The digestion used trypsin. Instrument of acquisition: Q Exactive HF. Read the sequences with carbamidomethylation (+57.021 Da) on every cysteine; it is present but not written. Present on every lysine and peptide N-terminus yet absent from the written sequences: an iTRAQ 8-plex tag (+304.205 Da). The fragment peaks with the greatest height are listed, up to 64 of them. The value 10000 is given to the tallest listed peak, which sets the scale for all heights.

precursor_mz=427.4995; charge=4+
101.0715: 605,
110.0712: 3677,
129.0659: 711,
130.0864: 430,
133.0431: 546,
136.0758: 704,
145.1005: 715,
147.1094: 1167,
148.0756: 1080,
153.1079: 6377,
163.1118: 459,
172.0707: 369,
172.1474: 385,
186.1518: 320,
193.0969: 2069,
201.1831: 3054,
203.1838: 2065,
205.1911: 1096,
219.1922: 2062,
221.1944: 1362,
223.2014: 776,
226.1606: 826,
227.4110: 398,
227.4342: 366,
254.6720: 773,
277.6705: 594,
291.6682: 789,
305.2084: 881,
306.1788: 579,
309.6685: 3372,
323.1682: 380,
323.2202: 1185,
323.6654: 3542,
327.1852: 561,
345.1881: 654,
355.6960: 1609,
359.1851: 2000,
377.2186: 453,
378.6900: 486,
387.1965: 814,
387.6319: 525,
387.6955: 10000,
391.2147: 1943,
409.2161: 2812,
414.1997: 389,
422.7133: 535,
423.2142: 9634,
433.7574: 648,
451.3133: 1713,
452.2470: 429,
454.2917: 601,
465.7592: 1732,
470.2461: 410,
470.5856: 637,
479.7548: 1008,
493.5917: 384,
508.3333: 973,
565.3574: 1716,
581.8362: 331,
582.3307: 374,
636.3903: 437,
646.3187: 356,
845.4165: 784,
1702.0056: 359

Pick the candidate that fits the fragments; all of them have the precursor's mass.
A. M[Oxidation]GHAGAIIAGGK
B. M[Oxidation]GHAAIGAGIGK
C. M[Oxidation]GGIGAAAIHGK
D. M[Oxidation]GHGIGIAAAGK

Answer: A
b and y ions with a match: 14 for A, 9 for B, 5 for C and 7 for D.

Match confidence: 0.99
Assignments: 101.0715 int AG-CO, 110.0712 imm. H, 129.0659 int AG, 226.1606 y1++, 254.6720 y2++, 305.2084 whole tag, 323.6654 b3++, 359.1851 b4++, 378.6900 b5-H2O++, 387.6955 b5++, 414.1997 b6-H2O++, 423.2142 b6++, 451.3133 y1+, 452.2470 b1+, 479.7548 b7++, 508.3333 y2+, 565.3574 y3+, 636.3903 y4+, 646.3187 b3+, 845.4165 b6+